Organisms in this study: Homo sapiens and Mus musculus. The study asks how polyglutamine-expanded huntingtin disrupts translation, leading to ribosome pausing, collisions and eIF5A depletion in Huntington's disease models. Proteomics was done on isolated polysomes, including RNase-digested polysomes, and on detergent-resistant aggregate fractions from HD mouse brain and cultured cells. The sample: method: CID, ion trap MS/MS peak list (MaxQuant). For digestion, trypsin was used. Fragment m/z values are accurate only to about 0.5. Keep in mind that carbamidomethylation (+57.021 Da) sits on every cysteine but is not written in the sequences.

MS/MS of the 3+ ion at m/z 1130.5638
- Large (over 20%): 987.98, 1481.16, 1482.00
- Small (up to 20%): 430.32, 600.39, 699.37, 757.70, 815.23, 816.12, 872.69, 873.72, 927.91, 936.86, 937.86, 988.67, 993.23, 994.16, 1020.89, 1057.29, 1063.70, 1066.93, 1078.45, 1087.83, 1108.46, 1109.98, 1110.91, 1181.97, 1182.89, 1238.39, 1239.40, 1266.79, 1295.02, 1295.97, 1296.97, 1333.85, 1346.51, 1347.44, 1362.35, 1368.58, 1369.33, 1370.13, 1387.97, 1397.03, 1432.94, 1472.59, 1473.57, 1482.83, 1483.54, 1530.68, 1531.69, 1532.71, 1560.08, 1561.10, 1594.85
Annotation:
y5	600.39
y6	699.37
y17++	993.23
y21++	1238.39
y25++	1481.16
y25+++	987.98
y26++	1530.68
b4	430.32
b27++	1560.08
y14++ or b14-H2O++	815.23
Best hit: TTQVPQFILDDFIQNDRAAECN(+0.98)IVVTQPR
Posterior probability: 0.75
Other possibilities: TTQVPQFILDDFIQN(+0.98)DRAAECNIVVTQPR, 0.20
From protein: ATP-dependent RNA helicase A (DHX9, Q08211) | Residues: 418-446 | Taxon: Homo sapiens | Observed mass: 3388.670 Da